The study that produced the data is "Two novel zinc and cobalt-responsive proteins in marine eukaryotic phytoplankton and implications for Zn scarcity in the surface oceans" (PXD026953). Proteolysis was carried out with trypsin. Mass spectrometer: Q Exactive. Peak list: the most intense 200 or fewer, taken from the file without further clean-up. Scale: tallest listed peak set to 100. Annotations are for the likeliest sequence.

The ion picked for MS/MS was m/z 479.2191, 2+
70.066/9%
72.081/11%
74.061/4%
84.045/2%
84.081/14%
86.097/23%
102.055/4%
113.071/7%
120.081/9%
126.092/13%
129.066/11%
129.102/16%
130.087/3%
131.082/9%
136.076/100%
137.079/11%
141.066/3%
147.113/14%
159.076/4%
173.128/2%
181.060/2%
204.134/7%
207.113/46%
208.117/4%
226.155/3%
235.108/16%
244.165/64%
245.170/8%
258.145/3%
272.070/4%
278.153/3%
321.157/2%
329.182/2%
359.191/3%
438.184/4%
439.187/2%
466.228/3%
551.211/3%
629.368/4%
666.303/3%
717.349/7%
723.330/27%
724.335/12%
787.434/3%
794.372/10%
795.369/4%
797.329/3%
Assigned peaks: {"70.07": "imm. P", "84.08": "imm. K-NH3", "129.07": "int(AG)", "129.10": "y1-H2O", "130.09": "y1-NH3", "136.08": "imm. Y", "137.08": "imm. Y iso1", "147.11": "y1", "207.11": "a2", "208.12": "a2 iso1", "226.16": "y2-H2O", "235.11": "b2", "244.17": "y2", "245.17": "y2 iso1", "359.19": "y3", "666.30": "y6", "723.33": "y7", "724.34": "y7 iso1", "794.37": "y8", "795.37": "y8 iso1"}
Potential peptides:
1) YAGGYSDPK (prob. 0.99)
Molecular formula: C43H60N10O15; Matched intensity: 73%; Stretches of unproven order: G4-S6